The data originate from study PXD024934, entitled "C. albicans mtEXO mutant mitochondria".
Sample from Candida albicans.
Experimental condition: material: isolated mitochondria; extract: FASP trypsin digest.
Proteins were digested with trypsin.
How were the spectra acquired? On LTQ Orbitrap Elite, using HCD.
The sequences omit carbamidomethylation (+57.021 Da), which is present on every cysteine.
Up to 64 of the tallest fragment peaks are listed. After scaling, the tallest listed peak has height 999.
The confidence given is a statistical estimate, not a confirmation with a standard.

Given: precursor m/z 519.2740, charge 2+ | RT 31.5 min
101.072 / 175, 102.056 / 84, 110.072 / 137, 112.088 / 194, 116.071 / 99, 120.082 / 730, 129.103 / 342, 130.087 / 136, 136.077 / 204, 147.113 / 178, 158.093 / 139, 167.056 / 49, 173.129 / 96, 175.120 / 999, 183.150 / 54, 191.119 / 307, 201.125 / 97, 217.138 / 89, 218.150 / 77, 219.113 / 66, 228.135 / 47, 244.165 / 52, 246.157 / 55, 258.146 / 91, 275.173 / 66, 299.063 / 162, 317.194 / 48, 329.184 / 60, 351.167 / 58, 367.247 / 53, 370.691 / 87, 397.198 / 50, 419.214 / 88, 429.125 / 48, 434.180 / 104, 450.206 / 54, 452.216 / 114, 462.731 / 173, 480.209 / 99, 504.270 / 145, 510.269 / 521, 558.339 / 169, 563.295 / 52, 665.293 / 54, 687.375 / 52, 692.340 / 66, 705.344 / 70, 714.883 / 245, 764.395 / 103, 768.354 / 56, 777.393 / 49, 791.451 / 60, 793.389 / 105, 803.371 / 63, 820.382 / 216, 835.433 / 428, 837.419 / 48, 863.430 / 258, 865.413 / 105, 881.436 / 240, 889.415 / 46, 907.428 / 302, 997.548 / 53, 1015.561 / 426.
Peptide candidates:
* LSQEIQAAR + a sodium ion in place of a proton (+21.982 Da) (site open): 90%
Protein: MICOS complex subunit MIC60 (MIC60, Q5A044); Position in protein: 313-321; Protein's organism: Candida albicans; Observed mass: 1036.533 Da
Peak assignments: y1 at 175.120 | precursor-H2O++ at 510.269 | a8 at 835.433 | y8-NH3 at 907.428 | b8 at 863.430 | Imm-R-NH3 at 112.088 | Imm-Q at 101.072 | y8++ at 462.731 | y5 at 558.339 | y1-NH3 at 158.093 | a4 at 452.216 | b4 at 480.209 | b2 at 201.125 | a2 at 173.129 | y7++ at 419.214 | y6-NH3 at 692.340 | b3 at 329.184 | y2 at 246.157 | y3 at 317.194 | y7 at 837.419